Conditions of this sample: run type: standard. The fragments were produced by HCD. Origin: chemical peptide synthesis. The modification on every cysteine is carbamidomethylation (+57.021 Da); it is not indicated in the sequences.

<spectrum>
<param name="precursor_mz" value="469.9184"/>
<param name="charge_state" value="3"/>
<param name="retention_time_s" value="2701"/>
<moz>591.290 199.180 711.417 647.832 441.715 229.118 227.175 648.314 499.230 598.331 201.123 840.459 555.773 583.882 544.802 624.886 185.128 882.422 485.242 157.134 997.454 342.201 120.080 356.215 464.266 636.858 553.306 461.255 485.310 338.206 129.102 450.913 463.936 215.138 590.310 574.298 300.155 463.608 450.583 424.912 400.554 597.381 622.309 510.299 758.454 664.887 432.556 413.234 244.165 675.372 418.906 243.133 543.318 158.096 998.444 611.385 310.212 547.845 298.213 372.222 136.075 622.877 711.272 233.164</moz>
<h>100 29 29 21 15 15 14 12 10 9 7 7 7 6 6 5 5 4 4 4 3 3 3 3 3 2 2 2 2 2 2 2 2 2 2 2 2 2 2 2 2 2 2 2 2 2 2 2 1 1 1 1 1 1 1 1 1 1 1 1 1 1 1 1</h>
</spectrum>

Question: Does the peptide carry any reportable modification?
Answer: Negative.

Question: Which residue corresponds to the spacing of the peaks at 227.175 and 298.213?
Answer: Delta = 71.038; match: alanine (A) (residue mass 71.037).

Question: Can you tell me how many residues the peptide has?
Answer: A total of 11 residues.

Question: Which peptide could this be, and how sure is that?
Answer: IIALDPYHYFR
Confidence: 0.99

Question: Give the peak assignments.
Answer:
m/z 591.290: y(9)^2
m/z 199.180: a(2)
m/z 647.832: y(10)^2
m/z 441.715: y(6)^2
m/z 229.118: internal LD
m/z 227.175: b(2)
m/z 499.230: y(7)^2
m/z 201.123: internal LD-28
m/z 555.773: y(8)^2
m/z 185.128: internal IA
m/z 882.422: y(6)
m/z 157.134: internal IA-28
m/z 997.454: y(7)
m/z 120.080: Imm-F
m/z 300.155: internal ALD
m/z 622.309: y(4)
m/z 243.133: y(3)^2
m/z 298.213: b(3)
m/z 136.075: Imm-Y

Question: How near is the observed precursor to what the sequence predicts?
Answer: Theoretical m/z 469.9188; mass error -0.9 ppm.

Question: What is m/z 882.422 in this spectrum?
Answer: That's y(6) at m/z 882.422, in other words the last 6 residues (PYHYFR), charge 1+.

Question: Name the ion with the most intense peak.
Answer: The ion y(9)^2 accounts for m/z 591.290: the last 9 residues (ALDPYHYFR), charge 2+.